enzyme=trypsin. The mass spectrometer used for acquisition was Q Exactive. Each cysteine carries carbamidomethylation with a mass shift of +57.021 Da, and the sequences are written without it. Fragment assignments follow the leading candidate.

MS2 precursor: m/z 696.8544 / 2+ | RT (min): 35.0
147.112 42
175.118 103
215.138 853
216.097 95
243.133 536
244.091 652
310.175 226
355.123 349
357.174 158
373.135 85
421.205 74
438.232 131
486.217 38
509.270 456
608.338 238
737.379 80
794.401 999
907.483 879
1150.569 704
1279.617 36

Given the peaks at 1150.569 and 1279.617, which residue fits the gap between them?
gap=129.048; residue=glutamate (E); residue mass=129.043

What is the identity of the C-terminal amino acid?
That is lysine (K).

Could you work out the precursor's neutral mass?
The m/z less the proton mass (1.00728), all multiplied by 2, is 1391.694 Da.

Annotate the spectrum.
147.112 → y1+
310.175 → y2+
438.232 → y3+
509.270 → y4+
608.338 → y5+
737.379 → y6+
794.401 → y7+
907.483 → y8+
1150.569 → y10+
1279.617 → y11+
243.133 → b2+
486.217 → b4+
421.205 → y3-NH3+
215.138 → a2+
216.097 → internal-DQ-CO
244.091 → internal-DQ
355.123 → internal-EDQ-H2O
357.174 → internal-DQL
373.135 → internal-EDQ

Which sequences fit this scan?
1) IEDQLGEVAQYK, 0.99